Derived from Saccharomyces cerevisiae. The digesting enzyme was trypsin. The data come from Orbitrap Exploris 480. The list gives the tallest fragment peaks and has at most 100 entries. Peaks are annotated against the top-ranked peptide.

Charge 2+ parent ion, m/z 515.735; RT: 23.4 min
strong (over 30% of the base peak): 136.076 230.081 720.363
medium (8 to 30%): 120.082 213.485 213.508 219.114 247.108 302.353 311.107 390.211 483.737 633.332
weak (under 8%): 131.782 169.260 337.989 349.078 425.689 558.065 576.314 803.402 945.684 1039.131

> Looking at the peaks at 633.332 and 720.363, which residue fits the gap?
A difference of 87.031 is observed; it matches serine (S), residue mass 87.032.

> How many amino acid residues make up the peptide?
9 residues in total.

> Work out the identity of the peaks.
y3 390.21 | y5 576.31 | y6 633.33 | y7 720.36 | b2 311.11 | y8-CH4SO 803.40 | y8-NH3^2 425.69 | b2-CH4SO 247.11 | prec-CH4SO^2 483.74 | imm. Y 136.08

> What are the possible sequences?
YM[+15.9949]SGSVTNR, firm, 99%

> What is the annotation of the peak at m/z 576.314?
The signal at m/z 576.314 is annotated y5: the last 5 residues (SVTNR), charge 1+.